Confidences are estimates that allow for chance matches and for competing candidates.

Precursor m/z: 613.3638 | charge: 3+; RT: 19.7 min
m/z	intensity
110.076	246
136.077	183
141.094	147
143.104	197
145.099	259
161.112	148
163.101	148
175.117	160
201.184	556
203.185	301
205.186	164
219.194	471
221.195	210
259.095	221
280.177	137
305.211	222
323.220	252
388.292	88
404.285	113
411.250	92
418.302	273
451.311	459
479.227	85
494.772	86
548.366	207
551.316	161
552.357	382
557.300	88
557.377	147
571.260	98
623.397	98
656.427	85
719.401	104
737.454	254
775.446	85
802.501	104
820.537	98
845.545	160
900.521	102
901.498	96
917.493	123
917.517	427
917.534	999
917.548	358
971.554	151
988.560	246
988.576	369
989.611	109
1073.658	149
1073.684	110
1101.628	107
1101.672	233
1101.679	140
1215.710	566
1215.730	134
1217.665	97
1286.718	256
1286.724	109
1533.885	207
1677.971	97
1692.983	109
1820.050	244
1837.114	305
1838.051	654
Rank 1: (itraq8)-LRVEDALNATK(itraq8)
Est. probability: 99%
Also possible: -
Theoretical neutral mass: 1837.0883 Da
Bonds covered: 8 of 10
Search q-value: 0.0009
Order taken from the database: R2-E4
What each peak is: 305.211 tag ion, 418.302 b1, 451.311 y1, 552.357 y2, 557.377 b2-NH3, 623.397 y3, 737.454 y4, 802.501 b4, 900.521 b5-NH3, 917.534 b5, 971.554 b6-NH3, 988.576 b6, 1073.658 a7, 1101.672 b7, 1215.710 b8, 1286.724 b9

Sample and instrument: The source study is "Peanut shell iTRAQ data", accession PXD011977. The analysed material came from Arachis hypogaea. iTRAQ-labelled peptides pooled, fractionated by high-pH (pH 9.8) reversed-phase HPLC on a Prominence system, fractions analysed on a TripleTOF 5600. Experimental condition: run type: fraction series; material: shell; extract: high-pH reversed-phase peptide fraction; itraq channels: mixed treatment conditions. The peptides result from digestion with trypsin. What were the spectra measured on? TripleTOF 5600.